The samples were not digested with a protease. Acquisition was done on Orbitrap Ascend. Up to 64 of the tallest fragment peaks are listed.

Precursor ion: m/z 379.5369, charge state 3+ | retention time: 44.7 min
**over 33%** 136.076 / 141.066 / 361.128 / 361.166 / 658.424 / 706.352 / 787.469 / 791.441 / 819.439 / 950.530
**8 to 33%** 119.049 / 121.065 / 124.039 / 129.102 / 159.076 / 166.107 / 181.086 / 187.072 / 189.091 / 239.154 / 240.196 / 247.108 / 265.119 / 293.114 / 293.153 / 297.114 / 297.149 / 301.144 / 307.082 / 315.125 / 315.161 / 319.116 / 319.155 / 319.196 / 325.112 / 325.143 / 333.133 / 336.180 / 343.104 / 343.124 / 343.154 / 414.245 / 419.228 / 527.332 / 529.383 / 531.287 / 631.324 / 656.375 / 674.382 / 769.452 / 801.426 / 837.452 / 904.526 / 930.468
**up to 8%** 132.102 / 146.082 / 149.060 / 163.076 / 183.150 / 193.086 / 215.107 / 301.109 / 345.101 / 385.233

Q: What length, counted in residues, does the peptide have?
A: 9 residues.

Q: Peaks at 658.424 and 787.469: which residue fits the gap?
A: Peak-to-peak difference 129.045; matches glutamate (E), residue mass 129.043.

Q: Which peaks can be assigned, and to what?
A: y1 +I (132.102) | y4 +RKL (529.383) | y5 +E (658.424) | y6 +E (787.469) | y7 +Y (950.530) | b2 +GE (187.072) | y6-H2O (769.452) | y6-H2O++ (385.233) | y8-H2O++ (531.287) | a2 (159.076) | internal ERK (414.245) | internal ERKL (527.332) | immonium Y (136.076)

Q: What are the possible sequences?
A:
* GEYEERKLI [firm]

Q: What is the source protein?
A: Smoothelin (SMTN, P53814), residues 103 to 111.

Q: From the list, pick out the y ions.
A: y1, y4, y5, y6 and y7.

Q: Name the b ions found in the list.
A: b2.